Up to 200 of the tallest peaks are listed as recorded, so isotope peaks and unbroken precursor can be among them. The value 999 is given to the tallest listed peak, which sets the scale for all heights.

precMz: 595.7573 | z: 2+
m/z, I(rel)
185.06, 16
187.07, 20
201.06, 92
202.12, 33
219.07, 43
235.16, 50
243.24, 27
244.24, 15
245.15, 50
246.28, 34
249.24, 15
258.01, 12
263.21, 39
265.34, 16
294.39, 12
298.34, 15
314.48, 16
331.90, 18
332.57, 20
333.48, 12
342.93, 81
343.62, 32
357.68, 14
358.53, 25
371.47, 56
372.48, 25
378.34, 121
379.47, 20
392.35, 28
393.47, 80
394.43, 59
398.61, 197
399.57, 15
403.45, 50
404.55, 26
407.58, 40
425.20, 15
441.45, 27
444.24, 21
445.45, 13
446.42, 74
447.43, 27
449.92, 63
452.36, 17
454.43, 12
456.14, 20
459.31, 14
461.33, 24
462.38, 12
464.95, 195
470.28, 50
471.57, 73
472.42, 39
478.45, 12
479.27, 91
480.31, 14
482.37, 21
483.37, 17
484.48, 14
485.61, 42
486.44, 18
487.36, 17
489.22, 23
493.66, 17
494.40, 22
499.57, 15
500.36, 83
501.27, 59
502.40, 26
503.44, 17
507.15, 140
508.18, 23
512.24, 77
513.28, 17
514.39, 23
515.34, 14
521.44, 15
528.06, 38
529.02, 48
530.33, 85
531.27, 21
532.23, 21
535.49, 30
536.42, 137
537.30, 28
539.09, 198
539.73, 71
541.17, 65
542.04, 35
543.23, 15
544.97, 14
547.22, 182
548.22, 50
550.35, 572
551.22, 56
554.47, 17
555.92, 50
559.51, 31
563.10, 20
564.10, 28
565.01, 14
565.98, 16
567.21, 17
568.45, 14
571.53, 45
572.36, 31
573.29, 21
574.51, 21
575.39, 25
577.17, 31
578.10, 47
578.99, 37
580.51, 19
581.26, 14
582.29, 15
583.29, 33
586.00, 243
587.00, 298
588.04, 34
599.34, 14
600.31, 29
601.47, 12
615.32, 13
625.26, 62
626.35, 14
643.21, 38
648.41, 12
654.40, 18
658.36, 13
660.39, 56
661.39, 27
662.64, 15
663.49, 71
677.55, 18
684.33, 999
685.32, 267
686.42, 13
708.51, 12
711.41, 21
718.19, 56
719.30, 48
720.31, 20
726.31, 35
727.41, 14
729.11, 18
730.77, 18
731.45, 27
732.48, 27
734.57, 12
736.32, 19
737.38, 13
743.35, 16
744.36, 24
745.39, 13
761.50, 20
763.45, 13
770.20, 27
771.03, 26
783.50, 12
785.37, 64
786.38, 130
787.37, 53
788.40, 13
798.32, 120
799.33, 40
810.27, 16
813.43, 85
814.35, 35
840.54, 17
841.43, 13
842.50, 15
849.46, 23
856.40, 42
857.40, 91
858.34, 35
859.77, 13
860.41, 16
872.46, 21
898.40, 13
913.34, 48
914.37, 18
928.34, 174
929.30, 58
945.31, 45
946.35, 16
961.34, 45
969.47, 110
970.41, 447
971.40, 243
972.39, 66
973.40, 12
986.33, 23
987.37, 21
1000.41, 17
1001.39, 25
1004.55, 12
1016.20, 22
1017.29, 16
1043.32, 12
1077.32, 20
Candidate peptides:
#1 LC[Methylthio]DEPGHFAR (99%)
PTMs: methylthio (MMTS) blocking on C2; Molecular formula: C50H75N15O15S2; Theoretical neutral mass: 1189.5008 Da; Precursor error: -0.7 ppm; Matched intensity: 31%; Bond coverage: 7 of 9; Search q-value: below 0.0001; Protein's organism: Bemisia tabaci; Observed mass: 1189.500 Da
Identified fragments:
235.16: a2
245.15: b2-H2O
342.93: y6²⁺
464.95: y8²⁺
479.27: a4
489.22: b4-H2O
507.15: b4
508.18: b4 iso1
512.24: y4-H2O
530.33: y4
531.27: y4 iso1
539.09: y9²⁺
587.00: p-H2O²⁺
643.21: b6-H2O
684.33: y6
685.32: y6 iso1
798.32: b7
799.33: b7 iso1
813.43: y7
814.35: y7 iso1
928.34: y8
929.30: y8 iso1
945.31: b8
946.35: b8 iso1

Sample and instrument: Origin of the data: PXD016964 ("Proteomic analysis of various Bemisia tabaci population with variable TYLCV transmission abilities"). Sample source (organism): Bemisia tabaci. Conditions of this sample: material: whole adult insects; medium: cotton seedlings. Proteins were subjected to digestion with trypsin. Spectrometer: LTQ Orbitrap Velos. Fragment m/z values are accurate only to about 0.5.